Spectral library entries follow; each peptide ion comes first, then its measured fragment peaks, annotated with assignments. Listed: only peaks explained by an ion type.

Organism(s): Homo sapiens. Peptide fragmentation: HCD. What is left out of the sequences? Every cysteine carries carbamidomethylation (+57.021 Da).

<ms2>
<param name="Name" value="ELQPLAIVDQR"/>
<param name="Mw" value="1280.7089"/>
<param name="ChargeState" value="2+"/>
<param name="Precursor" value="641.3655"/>
<ms2>
<pt mz="175.120" intensity="4" annotation="y1+"/>
<pt mz="183.150" intensity="7" annotation="int. PL-CO"/>
<pt mz="211.145" intensity="5" annotation="int. PL"/>
<pt mz="215.140" intensity="13" annotation="a2+"/>
<pt mz="225.124" intensity="14" annotation="b2-H2O+"/>
<pt mz="242.151" intensity="7" annotation="int. LQ"/>
<pt mz="243.133" intensity="6" annotation="b2+"/>
<pt mz="282.182" intensity="7" annotation="int. PLA"/>
<pt mz="303.179" intensity="35" annotation="y2+"/>
<pt mz="353.184" intensity="15" annotation="b3-H2O+"/>
<pt mz="371.195" intensity="9" annotation="b3+"/>
<pt mz="395.268" intensity="2" annotation="int. PLAI"/>
<pt mz="418.206" intensity="5" annotation="y3+"/>
<pt mz="450.237" intensity="3" annotation="b4-H2O+"/>
<pt mz="456.271" intensity="9" annotation="y8++"/>
<pt mz="511.295" intensity="11" annotation="y9-H2O++"/>
<pt mz="517.275" intensity="14" annotation="y4+"/>
<pt mz="563.321" intensity="2" annotation="b5-H2O+"/>
<pt mz="609.364" intensity="2" annotation="int. PLAIVD"/>
<pt mz="630.359" intensity="17" annotation="y5+"/>
<pt mz="701.398" intensity="22" annotation="y6+"/>
<pt mz="814.481" intensity="7" annotation="y7+"/>
<pt mz="894.508" intensity="2" annotation="y8-NH3+"/>
<pt mz="911.535" intensity="100" annotation="y8+"/>
<pt mz="1022.566" intensity="3" annotation="y9-NH3+"/>
</ms2>
</ms2>
ID confidence: confident, 99%

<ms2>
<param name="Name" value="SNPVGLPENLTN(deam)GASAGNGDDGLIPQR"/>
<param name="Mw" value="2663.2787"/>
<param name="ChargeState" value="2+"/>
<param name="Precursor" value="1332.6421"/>
<ms2>
<pt mz="169.133" intensity="5" annotation="int. PV-CO"/>
<pt mz="175.119" intensity="4" annotation="y1+"/>
<pt mz="197.128" intensity="3" annotation="int. PV"/>
<pt mz="202.082" intensity="12" annotation="b2+"/>
<pt mz="254.149" intensity="4" annotation="int. PVG"/>
<pt mz="299.133" intensity="5" annotation="b3+"/>
<pt mz="367.233" intensity="10" annotation="int. PVGL"/>
<pt mz="400.229" intensity="100" annotation="y3+"/>
<pt mz="437.213" intensity="13" annotation="b5-H2O+"/>
<pt mz="438.200" intensity="10" annotation="b5-NH3+"/>
<pt mz="455.224" intensity="11" annotation="b5+"/>
<pt mz="513.315" intensity="12" annotation="y4+"/>
<pt mz="540.313" intensity="3" annotation="a6+"/>
<pt mz="550.295" intensity="12" annotation="b6-H2O+"/>
<pt mz="551.282" intensity="9" annotation="b6-NH3+"/>
<pt mz="568.309" intensity="21" annotation="b6+"/>
<pt mz="670.303" intensity="5" annotation="int. PENLTN(deam)"/>
<pt mz="683.425" intensity="16" annotation="y6+"/>
<pt mz="798.446" intensity="3" annotation="y7+"/>
<pt mz="970.492" intensity="5" annotation="y9+"/>
<pt mz="1048.997" intensity="15" annotation="y21++"/>
<pt mz="1141.558" intensity="12" annotation="y11+"/>
<pt mz="1223.597" intensity="4" annotation="y25-NH3++"/>
<pt mz="1299.628" intensity="13" annotation="y13+"/>
<pt mz="1427.688" intensity="16" annotation="y15+"/>
<pt mz="1542.708" intensity="5" annotation="y16+"/>
<pt mz="1643.749" intensity="9" annotation="y17+"/>
<pt mz="2267.085" intensity="5" annotation="y23+"/>
</ms2>
</ms2>
ID confidence: confident, 99%